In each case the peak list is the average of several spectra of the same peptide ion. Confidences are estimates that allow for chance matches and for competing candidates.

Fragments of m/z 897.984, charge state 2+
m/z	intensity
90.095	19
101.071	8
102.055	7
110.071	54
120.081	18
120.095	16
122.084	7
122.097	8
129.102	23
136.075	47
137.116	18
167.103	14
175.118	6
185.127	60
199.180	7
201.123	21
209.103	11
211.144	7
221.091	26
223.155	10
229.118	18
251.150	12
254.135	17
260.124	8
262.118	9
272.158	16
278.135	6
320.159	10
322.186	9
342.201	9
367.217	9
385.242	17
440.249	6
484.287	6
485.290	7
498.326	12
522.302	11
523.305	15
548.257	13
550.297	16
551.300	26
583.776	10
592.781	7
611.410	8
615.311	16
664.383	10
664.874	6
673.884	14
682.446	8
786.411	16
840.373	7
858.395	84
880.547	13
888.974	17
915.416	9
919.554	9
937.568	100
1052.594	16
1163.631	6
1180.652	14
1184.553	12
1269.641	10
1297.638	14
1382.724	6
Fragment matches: {"185.13": "y1", "272.16": "y2", "385.24": "y3", "498.33": "y4", "611.41": "y5", "682.45": "y6", "880.55": "y8", "937.57": "y9", "1052.59": "y10", "1180.65": "y11", "673.88": "y12++", "221.09": "b2", "320.16": "b3", "615.31": "b5", "858.40": "b7", "915.42": "b8", "1184.55": "b11", "592.78": "b11++", "1297.64": "b12", "919.55": "y9-H2O", "1163.63": "y11-NH3", "664.87": "y12-H2O++", "548.26": "b10-H2O++", "583.78": "b11-H2O++", "1269.64": "a12", "888.97": "p-H2O++", "201.12": "int(LS)", "229.12": "int(VE)", "101.07": "imm. Q", "102.06": "imm. E", "136.08": "imm. Y"}
Assignment: YGVER[Label:13C(6)15N(4)]QDGPTALILSR[Label:13C(6)15N(4)]
Conf.: confident, 99%
Modifications: a heavy SILAC label on R5 and a heavy SILAC label on R16
Elemental formula: C65[13C]12H127N15[15N]8O25
Calculated monoisotopic mass: 1793.9539 Da
Matched intensity: 60%
Bonds covered: 13 of 15
From protein: Transketolase 1 (tktA, P27302)
Location: 505-520
Taxon: Escherichia coli

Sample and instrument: Source species: Escherichia coli. The spectra were recorded with HCD fragmentation.